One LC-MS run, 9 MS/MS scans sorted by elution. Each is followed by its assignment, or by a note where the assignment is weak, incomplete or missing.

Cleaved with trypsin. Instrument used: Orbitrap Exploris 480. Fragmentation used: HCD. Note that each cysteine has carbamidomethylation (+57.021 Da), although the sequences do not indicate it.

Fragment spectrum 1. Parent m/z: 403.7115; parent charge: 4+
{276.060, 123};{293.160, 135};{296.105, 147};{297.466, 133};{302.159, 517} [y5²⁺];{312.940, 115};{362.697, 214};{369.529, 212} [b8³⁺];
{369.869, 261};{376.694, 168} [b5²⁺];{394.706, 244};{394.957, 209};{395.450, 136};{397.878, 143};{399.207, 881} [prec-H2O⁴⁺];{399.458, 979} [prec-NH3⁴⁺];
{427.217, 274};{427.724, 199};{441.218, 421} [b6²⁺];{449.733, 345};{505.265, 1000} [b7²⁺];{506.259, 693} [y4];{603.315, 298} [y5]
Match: RREFYEKPTTER (prob. 0.90)
Mods: none | Chemical formula: C70H110N22O22

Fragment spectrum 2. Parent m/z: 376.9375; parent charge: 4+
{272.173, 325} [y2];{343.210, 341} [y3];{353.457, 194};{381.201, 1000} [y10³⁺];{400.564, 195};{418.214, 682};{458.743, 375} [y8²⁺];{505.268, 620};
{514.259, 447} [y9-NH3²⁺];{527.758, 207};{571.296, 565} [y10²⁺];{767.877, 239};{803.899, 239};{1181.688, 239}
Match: YAEPQHVAEHAPR (prob. 0.90)
Mods: none | Chemical formula: C66H97N21O20

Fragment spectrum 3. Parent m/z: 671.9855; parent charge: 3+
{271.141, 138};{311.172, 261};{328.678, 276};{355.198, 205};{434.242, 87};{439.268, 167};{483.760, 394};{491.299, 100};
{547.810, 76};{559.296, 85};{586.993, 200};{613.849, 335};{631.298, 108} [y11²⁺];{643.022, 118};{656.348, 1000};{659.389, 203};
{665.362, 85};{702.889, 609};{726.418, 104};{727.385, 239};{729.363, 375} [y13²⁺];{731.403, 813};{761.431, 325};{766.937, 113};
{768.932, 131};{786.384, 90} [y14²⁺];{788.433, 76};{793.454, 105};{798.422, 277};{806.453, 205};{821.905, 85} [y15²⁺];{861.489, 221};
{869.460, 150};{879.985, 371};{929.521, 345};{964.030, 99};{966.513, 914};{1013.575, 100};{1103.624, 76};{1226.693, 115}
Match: GEGQANPVTGNTCDNVKPR (prob. 0.60); something else (prob. 0.40)

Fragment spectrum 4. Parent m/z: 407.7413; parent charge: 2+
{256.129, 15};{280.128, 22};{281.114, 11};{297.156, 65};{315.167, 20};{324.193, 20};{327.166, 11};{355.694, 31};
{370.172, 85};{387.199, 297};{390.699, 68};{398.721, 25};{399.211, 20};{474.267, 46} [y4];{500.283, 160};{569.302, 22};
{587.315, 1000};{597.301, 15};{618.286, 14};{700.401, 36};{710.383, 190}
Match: AGVLAEVR (prob. 0.60); something else (prob. 0.40)

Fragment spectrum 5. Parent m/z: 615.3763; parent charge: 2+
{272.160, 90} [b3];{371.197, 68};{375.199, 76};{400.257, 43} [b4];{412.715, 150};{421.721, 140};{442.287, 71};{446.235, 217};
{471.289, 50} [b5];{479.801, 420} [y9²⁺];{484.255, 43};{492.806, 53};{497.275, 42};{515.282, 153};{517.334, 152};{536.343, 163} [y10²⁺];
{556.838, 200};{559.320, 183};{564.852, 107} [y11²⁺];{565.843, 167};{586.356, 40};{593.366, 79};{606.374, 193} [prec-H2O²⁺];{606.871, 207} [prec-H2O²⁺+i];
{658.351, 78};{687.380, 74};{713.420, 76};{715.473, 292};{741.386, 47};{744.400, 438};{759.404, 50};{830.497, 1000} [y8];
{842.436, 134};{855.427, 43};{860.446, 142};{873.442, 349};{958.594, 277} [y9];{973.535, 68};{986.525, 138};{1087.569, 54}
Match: TGLKAGILLDTK (prob. 0.90)
Mods: none | Chemical formula: C55H100N14O17
Probably mixed in: KAAASTQTTLEGQLAEAR, charge 3, m/z 615.99; its peaks: 375.199 -> y3, 446.235 -> y4, 559.320 -> y5, 658.351 -> b7, 687.380 -> y6, 744.400 -> y7, 759.404 -> b8, 860.446 -> b9, 873.442 -> y8, 973.535 -> b10, 986.525 -> y9, 1087.569 -> y10

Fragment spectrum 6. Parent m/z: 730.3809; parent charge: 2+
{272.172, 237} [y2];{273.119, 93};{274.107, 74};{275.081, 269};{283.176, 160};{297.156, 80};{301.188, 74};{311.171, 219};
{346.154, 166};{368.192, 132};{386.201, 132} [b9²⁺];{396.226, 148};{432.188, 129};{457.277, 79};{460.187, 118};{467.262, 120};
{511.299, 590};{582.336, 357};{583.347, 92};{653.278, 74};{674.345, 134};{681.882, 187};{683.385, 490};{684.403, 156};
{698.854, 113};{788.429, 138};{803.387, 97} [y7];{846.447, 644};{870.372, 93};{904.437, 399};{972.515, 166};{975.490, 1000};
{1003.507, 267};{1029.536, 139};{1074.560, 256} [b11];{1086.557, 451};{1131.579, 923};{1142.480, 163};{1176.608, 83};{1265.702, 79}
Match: AGSTRLAGGRM[Oxidation]NPR (prob. 0.30); something else (prob. 0.70)

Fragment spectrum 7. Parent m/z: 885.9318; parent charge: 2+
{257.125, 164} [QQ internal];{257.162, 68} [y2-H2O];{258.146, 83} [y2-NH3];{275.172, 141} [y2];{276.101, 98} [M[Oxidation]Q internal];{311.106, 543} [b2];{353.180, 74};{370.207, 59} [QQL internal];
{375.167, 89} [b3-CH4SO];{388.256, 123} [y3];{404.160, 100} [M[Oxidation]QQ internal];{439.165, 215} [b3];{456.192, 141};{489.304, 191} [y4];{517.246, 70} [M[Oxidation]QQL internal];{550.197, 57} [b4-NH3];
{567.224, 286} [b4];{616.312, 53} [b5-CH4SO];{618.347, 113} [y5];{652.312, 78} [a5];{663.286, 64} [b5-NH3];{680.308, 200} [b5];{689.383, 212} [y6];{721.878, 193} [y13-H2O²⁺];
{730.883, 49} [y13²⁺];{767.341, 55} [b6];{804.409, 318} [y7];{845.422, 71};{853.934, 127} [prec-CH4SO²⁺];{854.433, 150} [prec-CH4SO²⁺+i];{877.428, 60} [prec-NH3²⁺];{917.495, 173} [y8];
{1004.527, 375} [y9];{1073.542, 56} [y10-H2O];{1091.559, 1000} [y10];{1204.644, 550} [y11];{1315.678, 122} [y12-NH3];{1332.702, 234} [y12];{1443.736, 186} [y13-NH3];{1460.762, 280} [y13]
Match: YM[Oxidation]QQLSSLDAETLQK (prob. 0.99)
Mods: oxidation on M2 | Chemical formula: C75H123N19O28S

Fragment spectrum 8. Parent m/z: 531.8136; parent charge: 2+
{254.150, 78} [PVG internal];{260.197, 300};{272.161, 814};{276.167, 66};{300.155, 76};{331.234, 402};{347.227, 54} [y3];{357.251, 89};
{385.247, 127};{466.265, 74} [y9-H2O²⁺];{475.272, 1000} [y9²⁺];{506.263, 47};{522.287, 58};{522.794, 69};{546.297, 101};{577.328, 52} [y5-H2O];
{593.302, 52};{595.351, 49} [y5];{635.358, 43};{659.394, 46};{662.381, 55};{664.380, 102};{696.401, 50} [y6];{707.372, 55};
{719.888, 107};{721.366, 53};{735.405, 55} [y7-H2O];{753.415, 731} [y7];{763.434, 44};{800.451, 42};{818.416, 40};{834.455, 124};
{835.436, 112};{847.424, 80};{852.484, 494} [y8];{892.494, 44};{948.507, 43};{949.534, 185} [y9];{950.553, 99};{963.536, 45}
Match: LPVGTTFVTK (prob. 0.99)
Mods: none | Chemical formula: C50H83N11O14

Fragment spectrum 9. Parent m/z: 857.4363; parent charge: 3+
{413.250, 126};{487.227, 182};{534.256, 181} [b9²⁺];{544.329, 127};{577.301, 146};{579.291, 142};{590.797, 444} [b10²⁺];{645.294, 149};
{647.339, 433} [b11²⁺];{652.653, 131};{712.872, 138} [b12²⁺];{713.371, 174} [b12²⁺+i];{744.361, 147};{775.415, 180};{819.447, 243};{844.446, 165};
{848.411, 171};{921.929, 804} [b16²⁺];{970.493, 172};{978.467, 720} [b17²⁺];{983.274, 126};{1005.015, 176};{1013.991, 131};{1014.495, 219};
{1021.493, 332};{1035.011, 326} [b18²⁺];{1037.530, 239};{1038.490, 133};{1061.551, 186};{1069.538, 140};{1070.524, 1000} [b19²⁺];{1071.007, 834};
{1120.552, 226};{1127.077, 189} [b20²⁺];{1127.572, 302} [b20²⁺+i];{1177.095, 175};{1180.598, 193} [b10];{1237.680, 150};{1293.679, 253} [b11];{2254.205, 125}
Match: SEKIDHEEVLIMSESDILAIVEA (prob. 0.90)
Mods: none | Chemical formula: C111H184N26O41S